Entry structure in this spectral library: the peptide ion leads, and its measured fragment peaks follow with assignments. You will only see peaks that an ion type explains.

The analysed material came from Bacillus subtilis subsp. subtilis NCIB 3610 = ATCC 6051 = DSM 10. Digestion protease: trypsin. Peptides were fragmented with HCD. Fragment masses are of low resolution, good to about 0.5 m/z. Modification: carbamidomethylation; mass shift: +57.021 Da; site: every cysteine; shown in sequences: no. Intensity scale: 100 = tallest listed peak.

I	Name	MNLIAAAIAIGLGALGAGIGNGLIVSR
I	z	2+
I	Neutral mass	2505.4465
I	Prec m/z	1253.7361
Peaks
x=246.1 abundance=13 ion=b2
x=262.1 abundance=56 ion=y2
x=359.2 abundance=41 ion=b3
x=361.2 abundance=50 ion=y3
x=474.3 abundance=29 ion=y4
x=543.2 abundance=17 ion=b5
x=597.2 abundance=15 ion=b6-NH3
x=614.2 abundance=28 ion=b6
x=615.3 abundance=15 ion=b6 M+1
x=644.2 abundance=22 ion=y6
x=667.3 abundance=20 ion=b7-H2O
x=685.2 abundance=80 ion=b7
x=686.3 abundance=25 ion=b7 M+1
x=758.3 abundance=24 ion=y7
x=759.3 abundance=13 ion=y7 M+1
x=781.4 abundance=26 ion=b8-NH3
x=798.4 abundance=47 ion=b8
x=815.4 abundance=56 ion=y8
x=816.4 abundance=25 ion=y8 M+1
x=851.4 abundance=11 ion=b9-H2O
x=852.5 abundance=25 ion=b9-NH3
x=853.4 abundance=12 ion=b9-NH3 M+1
x=869.3 abundance=52 ion=b9
x=928.4 abundance=17 ion=y9
x=982.5 abundance=24 ion=b10
x=985.5 abundance=66 ion=y10
x=986.6 abundance=32 ion=y10 M+1
x=1039.5 abundance=34 ion=b11
x=1056.6 abundance=33 ion=y11
x=1057.5 abundance=16 ion=y11 M+1
x=1113.6 abundance=100 ion=y12
x=1152.6 abundance=13 ion=b12
ID confidence: 99%

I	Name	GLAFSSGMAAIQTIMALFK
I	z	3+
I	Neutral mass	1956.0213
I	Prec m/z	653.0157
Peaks
x=242.2 abundance=97 ion=b3
x=276.1 abundance=13 ion=y2-H2O
x=294.2 abundance=44 ion=y2
x=389.1 abundance=17 ion=b4
x=407.2 abundance=31 ion=y3
x=408.2 abundance=11 ion=y3 M+1
x=411.8 abundance=14 ion=b9++
x=476.3 abundance=17 ion=y8++ or b5
x=478.2 abundance=42 ion=y4
x=479.3 abundance=13 ion=y4 M+1
x=545.2 abundance=11 ion=b6-H2O
x=563.1 abundance=12 ion=b6
x=609.2 abundance=76 ion=y5
x=610.2 abundance=20 ion=y5 M+1
x=618.3 abundance=11 ion=b13++
x=722.3 abundance=37 ion=y6
x=723.3 abundance=41 ion=a8
x=823.3 abundance=100 ion=y7
x=824.3 abundance=55 ion=y7 M+1
x=875.3 abundance=16 ion=b10-H2O
x=893.3 abundance=27 ion=b10
x=894.4 abundance=13 ion=b10 M+1
x=933.4 abundance=21 ion=y8-H2O
x=934.4 abundance=39 ion=y8-NH3
x=935.5 abundance=25 ion=y8-NH3 M+1
x=951.4 abundance=69 ion=y8
x=1064.5 abundance=22 ion=y9
x=1135.6 abundance=13 ion=y10
ID confidence: 99%

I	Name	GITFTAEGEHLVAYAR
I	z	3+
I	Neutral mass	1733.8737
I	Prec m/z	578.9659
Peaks
x=246.2 abundance=23 ion=y2
x=272.1 abundance=25 ion=b3
x=409.1 abundance=32 ion=y3
x=480.1 abundance=51 ion=y4
x=508.2 abundance=48 ion=y9++
x=561.2 abundance=76 ion=y5-H2O
x=608.4 abundance=59 ion=y11++
x=658.8 abundance=100 ion=y12++
x=692.3 abundance=49 ion=y6
x=732.5 abundance=29 ion=y13++
x=783.1 abundance=38 ion=y14++
x=1015.6 abundance=27 ion=y9
ID confidence: 99%